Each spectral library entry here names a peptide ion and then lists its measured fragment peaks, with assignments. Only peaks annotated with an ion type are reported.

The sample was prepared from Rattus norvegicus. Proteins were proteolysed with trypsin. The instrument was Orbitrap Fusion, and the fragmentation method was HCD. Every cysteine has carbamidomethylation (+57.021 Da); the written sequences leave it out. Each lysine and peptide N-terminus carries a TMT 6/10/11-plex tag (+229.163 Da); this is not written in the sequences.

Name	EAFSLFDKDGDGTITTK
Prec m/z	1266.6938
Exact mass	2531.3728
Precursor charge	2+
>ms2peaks
m/z 120.081 | height 3 | label imm F
m/z 230.170 | height 100 | label cleaved tag
m/z 331.218 | height 14 | label a1
m/z 359.213 | height 28 | label b1
m/z 376.277 | height 15 | label y1
m/z 402.255 | height 11 | label a2
m/z 430.250 | height 25 | label b2
m/z 473.292 | height 7 | label internal DK
m/z 477.324 | height 16 | label y2
m/z 549.324 | height 10 | label a3
m/z 577.319 | height 21 | label b3
m/z 578.372 | height 11 | label y3
m/z 636.357 | height 5 | label a4
m/z 645.342 | height 6 | label internal DKDG
m/z 646.341 | height 6 | label b4-H2O
m/z 664.350 | height 19 | label b4
m/z 691.455 | height 7 | label y4
m/z 749.440 | height 5 | label a5
m/z 777.437 | height 6 | label b5
m/z 849.522 | height 11 | label y6
m/z 1021.573 | height 9 | label y8
m/z 1039.531 | height 13 | label b7
//
Estimated probability: 99%